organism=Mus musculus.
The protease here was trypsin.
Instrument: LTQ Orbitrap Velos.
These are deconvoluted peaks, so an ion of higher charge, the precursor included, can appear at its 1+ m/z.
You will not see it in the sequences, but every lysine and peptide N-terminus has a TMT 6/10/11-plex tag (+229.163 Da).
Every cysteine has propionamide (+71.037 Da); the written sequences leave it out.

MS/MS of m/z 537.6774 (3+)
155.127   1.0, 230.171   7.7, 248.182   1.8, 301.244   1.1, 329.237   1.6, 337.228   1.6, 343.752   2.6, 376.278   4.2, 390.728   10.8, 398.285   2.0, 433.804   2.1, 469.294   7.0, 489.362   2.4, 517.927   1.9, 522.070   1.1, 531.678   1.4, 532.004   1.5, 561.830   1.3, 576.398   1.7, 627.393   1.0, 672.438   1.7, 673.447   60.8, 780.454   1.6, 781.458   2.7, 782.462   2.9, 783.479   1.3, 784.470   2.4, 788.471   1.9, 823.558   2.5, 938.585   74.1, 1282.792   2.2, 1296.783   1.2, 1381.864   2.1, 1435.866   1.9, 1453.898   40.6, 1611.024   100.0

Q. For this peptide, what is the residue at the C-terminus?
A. Lysine, written K.

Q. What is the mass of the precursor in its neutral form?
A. 1610.010 Da, calculated as (m/z − 1.00728) × 3.

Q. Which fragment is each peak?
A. 376.28 (y1+), 489.36 (y2+), 576.40 (y3+), 673.45 (y4+), 337.23 (y4++), 788.47 (y5+), 1282.79 (y7+), 329.24 (b1+), 343.75 (b2++), 823.56 (b3+), 938.59 (b4+), 301.24 (a1+), 531.68 (parent-H2O+++), 532.00 (parent-NH3+++), 1611.02 (parent+), 230.17 (whole tag)

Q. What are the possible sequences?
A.
1. VKHDPSLK (99%)

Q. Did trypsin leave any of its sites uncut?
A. 1: after K2.